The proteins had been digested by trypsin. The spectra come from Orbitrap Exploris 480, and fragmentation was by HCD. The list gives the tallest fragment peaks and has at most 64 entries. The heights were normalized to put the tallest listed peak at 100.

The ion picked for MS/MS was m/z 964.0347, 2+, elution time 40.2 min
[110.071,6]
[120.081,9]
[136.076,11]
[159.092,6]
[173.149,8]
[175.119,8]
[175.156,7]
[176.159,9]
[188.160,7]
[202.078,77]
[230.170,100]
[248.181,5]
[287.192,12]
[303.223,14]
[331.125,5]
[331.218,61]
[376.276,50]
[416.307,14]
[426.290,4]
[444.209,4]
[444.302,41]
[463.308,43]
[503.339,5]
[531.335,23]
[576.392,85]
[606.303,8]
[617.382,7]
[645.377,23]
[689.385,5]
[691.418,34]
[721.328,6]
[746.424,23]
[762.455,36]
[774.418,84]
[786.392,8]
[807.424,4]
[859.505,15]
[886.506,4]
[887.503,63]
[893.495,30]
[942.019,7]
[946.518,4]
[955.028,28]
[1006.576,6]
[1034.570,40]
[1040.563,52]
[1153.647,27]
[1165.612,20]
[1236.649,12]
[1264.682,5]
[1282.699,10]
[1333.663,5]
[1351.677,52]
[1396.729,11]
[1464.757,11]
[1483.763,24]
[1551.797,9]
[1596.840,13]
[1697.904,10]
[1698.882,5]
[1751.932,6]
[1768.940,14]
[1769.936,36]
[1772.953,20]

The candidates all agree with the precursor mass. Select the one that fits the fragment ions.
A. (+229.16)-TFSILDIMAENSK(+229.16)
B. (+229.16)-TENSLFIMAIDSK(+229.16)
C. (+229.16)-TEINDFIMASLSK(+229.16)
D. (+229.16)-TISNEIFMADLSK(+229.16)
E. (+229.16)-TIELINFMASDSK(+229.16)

D, that is, (+229.16)-TISNEIFMADLSK(+229.16). In terms of matched b and y ions, the counts are 6 for A, 15 for B, 8 for C, 24 for D and 8 for E.

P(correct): 99%
Ions assigned: 376.276 y1, 463.308 y2, 576.392 y3, 691.418 y4, 762.455 y5, 893.495 y6, 1040.563 y7, 1153.647 y8, 1282.699 y9, 1396.729 y10, 1483.763 y11, 1596.840 y12, 331.218 b1, 444.302 b2, 531.335 b3, 645.377 b4, 774.418 b5, 887.503 b6, 1034.570 b7, 1165.612 b8, 1236.649 b9, 1351.677 b10, 1464.757 b11, 1551.797 b12, 1264.682 y9-18, 426.290 b2-18, 1333.663 b10-18, 303.223 a1, 416.307 a2, 503.339 a3, 617.382 a4, 746.424 a5, 859.505 a6, 1006.576 a7, 955.028 precursor-18(2+), 331.125 int. SNE, 444.209 int. ISNE, 120.081 immonium F, 230.170 intact tag